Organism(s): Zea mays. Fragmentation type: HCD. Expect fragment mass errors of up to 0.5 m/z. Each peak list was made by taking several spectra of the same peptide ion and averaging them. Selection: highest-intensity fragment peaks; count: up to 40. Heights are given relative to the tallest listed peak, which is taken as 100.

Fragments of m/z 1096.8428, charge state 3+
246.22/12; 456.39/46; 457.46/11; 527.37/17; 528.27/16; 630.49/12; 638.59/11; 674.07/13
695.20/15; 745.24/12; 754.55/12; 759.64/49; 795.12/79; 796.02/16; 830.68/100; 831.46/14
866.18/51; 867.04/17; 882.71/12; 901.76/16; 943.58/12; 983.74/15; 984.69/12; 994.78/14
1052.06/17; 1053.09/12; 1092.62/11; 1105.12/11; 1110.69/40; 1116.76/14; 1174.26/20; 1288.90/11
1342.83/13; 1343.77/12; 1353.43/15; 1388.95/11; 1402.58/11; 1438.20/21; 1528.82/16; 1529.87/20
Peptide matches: {"AEPAEHRPAEEEEAAAAGEDEDTGAQ(deam)VAPIVK": "55%", "AEPAEHR(cit)PAEEEEAAAAGEDEDTGAQVAPIVK": "5%"}
The site of the modification is ambiguous.
Assignments for the leading candidate:
- y4, 456.39
- y15, 1529.87
- y5, 527.37
- b14-H2O, 1528.82
- b12++, 674.07
- y2, 246.22
- y4 M+1, 457.46